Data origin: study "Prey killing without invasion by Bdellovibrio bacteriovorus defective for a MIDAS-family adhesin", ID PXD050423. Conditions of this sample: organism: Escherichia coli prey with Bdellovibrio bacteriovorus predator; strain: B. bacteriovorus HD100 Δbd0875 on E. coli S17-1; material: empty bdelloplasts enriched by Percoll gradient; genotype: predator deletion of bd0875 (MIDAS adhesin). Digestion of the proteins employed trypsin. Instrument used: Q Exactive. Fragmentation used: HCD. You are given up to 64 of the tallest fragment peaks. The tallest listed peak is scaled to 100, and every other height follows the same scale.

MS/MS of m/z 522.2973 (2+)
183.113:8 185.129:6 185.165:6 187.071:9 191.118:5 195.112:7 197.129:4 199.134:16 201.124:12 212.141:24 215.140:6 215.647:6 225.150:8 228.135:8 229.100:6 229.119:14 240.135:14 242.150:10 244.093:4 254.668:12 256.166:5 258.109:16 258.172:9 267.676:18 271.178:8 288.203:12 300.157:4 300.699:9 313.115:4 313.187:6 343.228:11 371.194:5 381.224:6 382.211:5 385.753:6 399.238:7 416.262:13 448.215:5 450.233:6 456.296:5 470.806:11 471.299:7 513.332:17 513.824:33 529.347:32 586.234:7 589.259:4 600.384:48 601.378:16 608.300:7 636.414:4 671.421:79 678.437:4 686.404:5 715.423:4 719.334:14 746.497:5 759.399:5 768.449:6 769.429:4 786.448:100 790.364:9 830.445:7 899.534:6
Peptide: GSIDAALQIR, 0.99
Mods: none
Elemental formula: C44H78N14O15
Error: +2.8 ppm
Intensity explained: 55%
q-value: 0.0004
Fragment ions: internal SI-H2O 183.11, internal AL 185.13, internal DA 187.07, internal SI 201.12, internal ID 229.12, b3-H2O 240.14, internal LQ 242.15, internal AAL 256.17, internal DAA 258.11, y2-NH3 271.18, y2 288.20, internal IDA 300.16, y5++ 300.70, internal ALQ 313.19, internal IDAA 371.19, y3-NH3 399.24, y3 416.26, y4 529.35, y5 600.38, y6 671.42, y7-NH3 769.43, y7 786.45, y8 899.53